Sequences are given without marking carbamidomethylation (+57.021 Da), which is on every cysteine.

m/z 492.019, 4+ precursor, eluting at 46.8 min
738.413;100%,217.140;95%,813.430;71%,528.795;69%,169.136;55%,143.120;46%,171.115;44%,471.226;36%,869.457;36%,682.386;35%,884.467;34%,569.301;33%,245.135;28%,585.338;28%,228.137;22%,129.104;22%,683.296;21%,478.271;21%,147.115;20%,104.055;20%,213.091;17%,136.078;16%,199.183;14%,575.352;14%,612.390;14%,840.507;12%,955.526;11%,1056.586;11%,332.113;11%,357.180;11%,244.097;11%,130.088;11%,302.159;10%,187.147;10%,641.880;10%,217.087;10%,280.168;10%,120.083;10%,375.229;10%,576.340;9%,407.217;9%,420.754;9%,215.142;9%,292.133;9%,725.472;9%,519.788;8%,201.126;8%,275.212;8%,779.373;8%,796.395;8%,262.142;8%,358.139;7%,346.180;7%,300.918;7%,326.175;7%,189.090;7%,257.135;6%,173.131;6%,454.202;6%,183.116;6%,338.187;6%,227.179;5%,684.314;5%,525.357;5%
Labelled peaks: 147.115 y1 +K; 275.212 y2 +K; 525.357 y4 +HL; 612.390 y5 +S; 725.472 y6 +L; 840.507 y7 +D; 420.754 y7^2; 955.526 y8 +D; 478.271 y8^2; 1056.586 y9 +T; 528.795 y9^2; 585.338 y10^2 +L; 641.880 y11^2 +L; 869.457 y15^2; 228.137 b2 +IN; 357.180 b3 +E; 471.226 b4 +N; 683.296 b6 +PD; 796.395 b7 +L; 129.104 y1-18; 130.088 y1-17; 519.788 y9-18^2; 576.340 y10-18^2; 454.202 b4-17; 779.373 b7-17; 326.175 int(PDL); 332.113 int(TDD); 338.187 int(LSH); 358.139 int(NEN)
Assignment: INENPDLLTDDLSHLKK
Confidence: confident, 99%
Lower-ranked matches: none
Modifications: none | Molecular formula: C85H141N23O30 | Explained intensity: 37% | Cleavages seen: 13 of 16 | Organism: Carnobacterium divergens | Measured neutral mass: 1964.047 Da
Likely also present: VAMLSFSTK (2+, m/z 492.27): 171.115 b2; 302.159 b3; 569.301 y5; 682.386 y6; 813.430 y7; 884.467 y8

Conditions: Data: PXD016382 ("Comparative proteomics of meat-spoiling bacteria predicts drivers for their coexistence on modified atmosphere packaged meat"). The peptides result from digestion with trypsin. Mass spectrometer: Q Exactive HF-X. Fragmentation method: HCD.